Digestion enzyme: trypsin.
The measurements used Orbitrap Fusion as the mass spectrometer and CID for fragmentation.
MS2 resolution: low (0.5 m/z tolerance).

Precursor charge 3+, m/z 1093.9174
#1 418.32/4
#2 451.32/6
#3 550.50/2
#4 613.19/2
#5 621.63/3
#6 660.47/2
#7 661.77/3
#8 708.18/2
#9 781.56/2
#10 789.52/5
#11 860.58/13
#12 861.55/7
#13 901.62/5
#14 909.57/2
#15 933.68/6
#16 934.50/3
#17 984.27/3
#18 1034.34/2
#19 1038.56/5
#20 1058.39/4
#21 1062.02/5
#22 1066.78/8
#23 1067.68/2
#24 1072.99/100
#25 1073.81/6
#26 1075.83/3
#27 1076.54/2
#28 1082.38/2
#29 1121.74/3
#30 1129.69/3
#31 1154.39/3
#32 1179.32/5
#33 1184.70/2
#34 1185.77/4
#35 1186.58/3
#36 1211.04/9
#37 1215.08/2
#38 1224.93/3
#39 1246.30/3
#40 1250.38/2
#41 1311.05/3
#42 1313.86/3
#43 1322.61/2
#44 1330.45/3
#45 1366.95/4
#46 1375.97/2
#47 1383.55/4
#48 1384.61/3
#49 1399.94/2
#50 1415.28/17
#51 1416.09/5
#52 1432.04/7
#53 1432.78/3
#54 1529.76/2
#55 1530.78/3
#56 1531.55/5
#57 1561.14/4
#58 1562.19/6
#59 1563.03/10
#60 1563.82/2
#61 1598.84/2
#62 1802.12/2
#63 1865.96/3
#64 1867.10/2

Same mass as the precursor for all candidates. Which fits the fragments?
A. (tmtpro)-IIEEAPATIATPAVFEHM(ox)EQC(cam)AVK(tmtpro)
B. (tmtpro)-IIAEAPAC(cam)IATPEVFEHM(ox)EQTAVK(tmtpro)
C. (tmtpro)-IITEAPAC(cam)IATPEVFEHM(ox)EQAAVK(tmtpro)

A

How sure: firm, 99%
Ion assignments: 418.32 (b1); 451.32 (y1); 550.50 (y2); 660.47 (b3); 781.56 (y4); 789.52 (b4); 860.58 (b5); 861.55 (b5 isotope); 909.57 (y5); 933.68 (y13 2+); 984.27 (y14 2+); 1038.56 (y6); 1121.74 (b18 2+); 1129.69 (b8); 1185.77 (y7); 1186.58 (y7 isotope); 1211.04 (y19 2+); 1246.30 (y20 2+); 1250.38 (b20 2+); 1313.86 (b10); 1322.61 (y8); 1330.45 (b21 2+); 1415.28 (b23 2+); 1598.84 (y10); 1865.96 (y13); 1867.10 (y13 isotope)